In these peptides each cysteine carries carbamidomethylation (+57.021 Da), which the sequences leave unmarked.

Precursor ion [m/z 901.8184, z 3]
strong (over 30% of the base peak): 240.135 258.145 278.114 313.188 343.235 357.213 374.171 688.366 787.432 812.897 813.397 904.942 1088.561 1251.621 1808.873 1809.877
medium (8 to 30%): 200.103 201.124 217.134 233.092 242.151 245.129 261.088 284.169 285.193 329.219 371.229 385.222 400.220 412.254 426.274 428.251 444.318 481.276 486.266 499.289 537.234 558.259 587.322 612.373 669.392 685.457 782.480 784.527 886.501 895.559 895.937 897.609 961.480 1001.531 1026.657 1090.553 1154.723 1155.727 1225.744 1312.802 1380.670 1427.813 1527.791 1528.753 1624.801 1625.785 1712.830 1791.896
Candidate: ISGLVAAGLIPSPFEYSDVVTTTTHK - 0.99
Modified residues: none; Mass error: +6.2 ppm; Share of listed intensity explained: 69%; Cleavages seen: 19 of 25; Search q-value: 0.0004
Interpreted peaks:
- y2, 284.169
- y3, 385.222
- y4, 486.266
- y5, 587.322
- y6, 688.366
- y7, 787.432
- y8, 886.501
- y9, 1001.531
- y10, 1088.561
- y11, 1251.621
- y12, 1380.670
- y14, 1624.801
- y14^2, 812.897
- y16, 1808.873
- y16^2, 904.942
- y17^2, 961.480
- b2, 201.124
- b3, 258.145
- b4, 371.229
- b7, 612.373
- b8, 669.392
- b9, 782.480
- b10, 895.559
- y16-H2O^2, 895.937
- b3-H2O, 240.135
- a4, 343.235
- internal-AAG, 200.103
- internal-PF-CO, 217.134
- internal-VAA, 242.151
- internal-PF, 245.129
- internal-AAGL, 313.188
- internal-SGLV, 357.213
- internal-PFE, 374.171
- internal-PFEY, 537.234
- internal-PSPFE, 558.259
- y14^2 iso1, 813.397
- y16 iso1, 1809.877

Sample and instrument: The runs appear to be proteomic (1 µg total) injections of what may be sand samples, possibly extracted with acetic acid. They fall into two groups (e1 and e2) with three runs each. The enzyme used for digestion was trypsin. Which fragmentation method? HCD.